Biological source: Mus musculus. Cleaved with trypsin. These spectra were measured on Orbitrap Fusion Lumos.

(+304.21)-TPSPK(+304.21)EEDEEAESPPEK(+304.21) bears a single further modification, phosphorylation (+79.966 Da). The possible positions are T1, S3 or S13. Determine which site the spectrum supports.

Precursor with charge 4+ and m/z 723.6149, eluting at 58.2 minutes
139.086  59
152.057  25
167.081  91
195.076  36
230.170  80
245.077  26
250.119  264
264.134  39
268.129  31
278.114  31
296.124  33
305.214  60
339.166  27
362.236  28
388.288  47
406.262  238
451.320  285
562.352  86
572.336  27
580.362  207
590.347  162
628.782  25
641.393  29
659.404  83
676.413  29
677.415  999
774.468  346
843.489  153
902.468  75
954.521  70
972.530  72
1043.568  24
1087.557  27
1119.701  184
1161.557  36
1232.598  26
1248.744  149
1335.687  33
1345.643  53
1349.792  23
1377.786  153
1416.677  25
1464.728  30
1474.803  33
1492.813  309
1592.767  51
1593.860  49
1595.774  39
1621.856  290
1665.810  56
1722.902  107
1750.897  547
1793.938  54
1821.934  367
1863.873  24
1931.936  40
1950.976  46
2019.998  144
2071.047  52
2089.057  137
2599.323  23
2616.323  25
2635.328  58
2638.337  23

What is seen for b8 at 1492.813, b10 at 1750.897 and b11 at 1821.934 fits S13 and does not fit S3. Looking at b8 at 1492.813, b10 at 1750.897 and b11 at 1821.934, the match is with S13, not with T1. Modified at S13: (+304.21)-TPSPK(+304.21)EEDEEAES(+79.97)PPEK(+304.21).

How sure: confident, 99%
Peak annotations:
- 451.320: y1
- 580.362: y2
- 677.415: y3
- 774.468: y4
- 406.262: b1
- 590.347: b3
- 1119.701: b5
- 1248.744: b6
- 1377.786: b7
- 1492.813: b8
- 1621.856: b9
- 1750.897: b10
- 1821.934: b11
- 1950.976: b12
- 659.404: y3-H2O
- 843.489: y5-H3PO4
- 972.530: y6-H3PO4
- 1043.568: y7-H3PO4
- 1416.677: y10-H3PO4
- 572.336: b3-H2O
- 1474.803: b8-H2O
- 902.468: b11-H2O(2+)
- 2019.998: b13-H3PO4
- 562.352: a3
- 1349.792: a7
- 1593.860: a9
- 1722.902: a10
- 1793.938: a11
- 245.077: internal ED
- 305.214: whole tag